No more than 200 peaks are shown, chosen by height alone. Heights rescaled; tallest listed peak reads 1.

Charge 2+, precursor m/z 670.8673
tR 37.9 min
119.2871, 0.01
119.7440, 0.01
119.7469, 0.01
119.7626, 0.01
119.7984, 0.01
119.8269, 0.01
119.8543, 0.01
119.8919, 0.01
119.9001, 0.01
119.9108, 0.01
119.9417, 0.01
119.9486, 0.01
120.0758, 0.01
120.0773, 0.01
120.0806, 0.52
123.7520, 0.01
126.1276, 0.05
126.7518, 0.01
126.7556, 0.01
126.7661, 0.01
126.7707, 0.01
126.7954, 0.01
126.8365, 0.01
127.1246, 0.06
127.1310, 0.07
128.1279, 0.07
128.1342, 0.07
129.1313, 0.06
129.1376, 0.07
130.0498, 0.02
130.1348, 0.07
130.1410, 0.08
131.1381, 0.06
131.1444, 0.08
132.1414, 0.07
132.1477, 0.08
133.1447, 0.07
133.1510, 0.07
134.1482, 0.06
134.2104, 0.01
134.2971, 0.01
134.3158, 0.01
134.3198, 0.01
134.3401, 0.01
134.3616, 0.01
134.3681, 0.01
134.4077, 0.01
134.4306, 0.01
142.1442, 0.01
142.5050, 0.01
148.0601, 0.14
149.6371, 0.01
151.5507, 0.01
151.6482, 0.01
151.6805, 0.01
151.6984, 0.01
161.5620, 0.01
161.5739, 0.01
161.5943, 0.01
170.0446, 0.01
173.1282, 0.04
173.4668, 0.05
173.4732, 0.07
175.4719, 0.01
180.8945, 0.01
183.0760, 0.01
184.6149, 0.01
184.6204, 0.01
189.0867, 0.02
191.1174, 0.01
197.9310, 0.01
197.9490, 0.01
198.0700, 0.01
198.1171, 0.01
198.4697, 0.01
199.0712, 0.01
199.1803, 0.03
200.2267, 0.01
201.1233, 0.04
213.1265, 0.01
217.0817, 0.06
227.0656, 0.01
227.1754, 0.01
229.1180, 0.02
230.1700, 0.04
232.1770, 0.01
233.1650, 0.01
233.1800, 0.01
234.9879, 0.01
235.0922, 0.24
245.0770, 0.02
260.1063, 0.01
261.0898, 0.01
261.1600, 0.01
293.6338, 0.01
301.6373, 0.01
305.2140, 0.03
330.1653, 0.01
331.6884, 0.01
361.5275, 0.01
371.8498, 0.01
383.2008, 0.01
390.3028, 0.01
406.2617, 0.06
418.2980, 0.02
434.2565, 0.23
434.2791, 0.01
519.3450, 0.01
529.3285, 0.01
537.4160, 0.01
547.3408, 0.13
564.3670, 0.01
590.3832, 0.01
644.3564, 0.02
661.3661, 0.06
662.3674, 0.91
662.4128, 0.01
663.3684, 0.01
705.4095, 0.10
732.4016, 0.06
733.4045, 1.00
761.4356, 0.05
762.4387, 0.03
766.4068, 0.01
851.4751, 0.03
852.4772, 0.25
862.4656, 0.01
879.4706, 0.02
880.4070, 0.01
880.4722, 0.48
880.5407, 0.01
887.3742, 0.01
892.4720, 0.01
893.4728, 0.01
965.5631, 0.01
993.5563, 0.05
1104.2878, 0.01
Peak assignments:
148.0601  y1 +E
235.0922  y2 +S
434.2565  b1 +(+304.21)-E
547.3408  b2 +L
662.3674  b3 +D
733.4045  b4 +A
880.4722  b5 +F
993.5563  b6 +L
130.0498  y1-H2O
217.0817  y2-H2O
330.1653  y3-H2O
529.3285  b2-H2O
644.3564  b3-H2O
862.4656  b5-H2O
406.2617  a1
519.3450  a2
705.4095  a4
852.4772  a5
965.5631  a6
173.1282  int(LS-CO)
199.1803  int(LL-CO)
201.1233  int(LS)
227.1754  int(LL)
229.1180  int(LD)
233.1650  int(FL-CO)
261.1600  int(FL)
305.2140  cleaved tag
663.3684  b3 13C
Call: (+304.21)-ELDAFLLSE (0.99)
Mass error: +1.7 ppm
Share of listed intensity explained: 60%
Measured neutral mass: 1339.720 Da
Cleavage: one end was not made by the enzyme
Residues the ladder does not order: none

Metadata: The origin of the sample is Saccharomyces cerevisiae. The sample was digested using trypsin. Acquired with HCD fragmentation.